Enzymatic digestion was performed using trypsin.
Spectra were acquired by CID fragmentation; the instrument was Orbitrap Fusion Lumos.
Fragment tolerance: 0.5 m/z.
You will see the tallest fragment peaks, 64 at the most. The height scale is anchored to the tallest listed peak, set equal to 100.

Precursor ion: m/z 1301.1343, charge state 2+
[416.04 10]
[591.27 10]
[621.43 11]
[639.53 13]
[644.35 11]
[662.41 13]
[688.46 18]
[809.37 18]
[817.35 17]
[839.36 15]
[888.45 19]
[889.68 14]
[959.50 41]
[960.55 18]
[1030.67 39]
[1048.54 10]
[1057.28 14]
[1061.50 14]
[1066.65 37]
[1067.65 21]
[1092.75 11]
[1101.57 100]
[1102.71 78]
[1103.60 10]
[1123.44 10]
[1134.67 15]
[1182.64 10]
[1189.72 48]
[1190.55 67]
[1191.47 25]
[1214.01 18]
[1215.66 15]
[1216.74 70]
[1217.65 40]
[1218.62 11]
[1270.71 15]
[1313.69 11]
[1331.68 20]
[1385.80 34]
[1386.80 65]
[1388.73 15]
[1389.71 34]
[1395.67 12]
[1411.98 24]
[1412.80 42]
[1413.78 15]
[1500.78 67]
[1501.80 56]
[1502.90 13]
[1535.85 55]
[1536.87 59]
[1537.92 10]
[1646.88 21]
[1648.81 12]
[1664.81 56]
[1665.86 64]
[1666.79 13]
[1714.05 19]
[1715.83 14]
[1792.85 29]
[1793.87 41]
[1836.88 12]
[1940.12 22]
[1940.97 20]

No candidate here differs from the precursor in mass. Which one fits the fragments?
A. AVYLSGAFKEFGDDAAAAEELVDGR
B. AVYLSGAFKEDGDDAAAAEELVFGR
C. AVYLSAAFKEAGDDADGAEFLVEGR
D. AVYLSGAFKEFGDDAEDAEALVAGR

AVYLSGAFKEFGDDAAAAEELVDGR, choice A. The counts of b and y ions that match are 24 for A, 11 for B, 7 for C and 19 for D.

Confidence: near certain, 99%
Peaks accounted for:
b6+	591.27
b7-H2O+	644.35
b7+	662.41
y6+	688.46
b8+	809.37
y7+	817.35
y8+	888.45
y9+	959.50
y9+ isotope	960.55
y10+	1030.67
b10-H2O+	1048.54
b10+	1066.65
b10+ isotope	1067.65
y11+	1101.57
y11+ isotope	1102.71
y22++	1134.67
y12+	1216.74
y12+ isotope	1217.65
b12+	1270.71
y13-H2O+	1313.69
y13+	1331.68
b13+	1385.80
y14+	1388.73
b14+	1500.78
b14+ isotope	1501.80
y15+	1535.85
y15+ isotope	1536.87
y16-H2O+	1646.88
y16+	1664.81
y16+ isotope	1665.86
b17+	1714.05
y17+	1792.85
y18+	1940.12
y18+ isotope	1940.97